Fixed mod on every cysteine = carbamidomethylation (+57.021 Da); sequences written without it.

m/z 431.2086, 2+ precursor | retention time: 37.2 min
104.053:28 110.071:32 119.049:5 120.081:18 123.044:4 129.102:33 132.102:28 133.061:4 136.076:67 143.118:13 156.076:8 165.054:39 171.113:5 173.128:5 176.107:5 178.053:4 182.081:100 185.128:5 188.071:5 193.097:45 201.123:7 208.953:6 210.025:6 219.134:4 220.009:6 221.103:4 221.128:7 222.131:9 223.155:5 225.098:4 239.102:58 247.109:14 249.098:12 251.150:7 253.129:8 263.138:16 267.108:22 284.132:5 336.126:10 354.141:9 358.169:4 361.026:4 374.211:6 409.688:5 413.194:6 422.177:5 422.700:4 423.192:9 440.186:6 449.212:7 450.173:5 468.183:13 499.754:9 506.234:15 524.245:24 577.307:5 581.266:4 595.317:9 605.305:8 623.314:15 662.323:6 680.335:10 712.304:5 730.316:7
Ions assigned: y1 = 182.081 | immonium Y = 136.076 | y2 = 239.102 | immonium H = 110.071 | b5 = 524.245 | b2 = 267.108 | b5-H2O = 506.234 | b6 = 623.314 | internal LG-CO = 143.118 | b2-H2O = 249.098 | b7 = 680.335 | b3-H2O = 336.126 | a6 = 595.317 | b3 = 354.141 | b6-H2O = 605.305 | internal SL = 201.123 | b4-H2O = 449.212 | b7-H2O = 662.323 | internal SL-CO = 173.128 | internal LG = 171.113 | internal HS = 225.098
Match: EHSLGVGY
How sure: 99%
Lower-ranked matches: nothing close
Monoisotopic mass: 860.4028 Da
Matched intensity: 51%
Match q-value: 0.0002
From protein: Deoxynucleoside triphosphate triphosphohydrolase SAMHD1 (SAMHD1, Q9Y3Z3)
Protein's organism: Homo sapiens

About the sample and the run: The sample was sourced from Homo sapiens. The sample: material: prefrontal cortex, sarkosyl-insoluble filament extract; clinical group: FTLD-TDP type C; extract: sarkosyl-insoluble, chymotrypsin digest; fraction: 1. Proteins were proteolysed with chymotrypsin. The measurements used Q Exactive Plus as the mass spectrometer and HCD for fragmentation.